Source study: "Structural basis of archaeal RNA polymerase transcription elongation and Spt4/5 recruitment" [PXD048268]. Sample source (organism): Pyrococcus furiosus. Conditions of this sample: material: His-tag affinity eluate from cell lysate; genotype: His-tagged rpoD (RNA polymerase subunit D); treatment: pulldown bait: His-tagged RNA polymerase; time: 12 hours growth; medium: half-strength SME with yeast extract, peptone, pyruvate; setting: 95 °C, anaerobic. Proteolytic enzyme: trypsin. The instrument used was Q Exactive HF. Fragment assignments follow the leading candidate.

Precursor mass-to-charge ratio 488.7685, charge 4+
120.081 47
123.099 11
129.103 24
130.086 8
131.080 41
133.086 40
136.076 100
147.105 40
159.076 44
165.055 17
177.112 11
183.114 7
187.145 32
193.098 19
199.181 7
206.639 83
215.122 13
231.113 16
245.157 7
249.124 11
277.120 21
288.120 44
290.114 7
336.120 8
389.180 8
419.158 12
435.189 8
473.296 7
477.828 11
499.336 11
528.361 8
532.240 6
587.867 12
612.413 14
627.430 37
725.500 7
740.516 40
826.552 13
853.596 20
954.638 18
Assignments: immonium F (120.08), y1-H2O (129.10), y1-NH3 (130.09), a2 (131.08), immonium Y (136.08), b2 (159.08), internal EF-CO (249.12), internal EF (277.12), b3 (288.12), internal DGY (336.12), b4 (435.19), y8^2+ (477.83), y4 (528.36), y10^2+ (587.87), y5 (627.43), y6 (740.52), y7 (853.60), y8 (954.64)
Possible sequences:
* SAEFEVDGYTLIVRPKK, probability 99%
Formula: C89H142N22O27
Calculated mass: 1951.0415 Da
Precursor mass error: +1.7 ppm
Bonds covered: 9 of 16
Species: Pyrococcus furiosus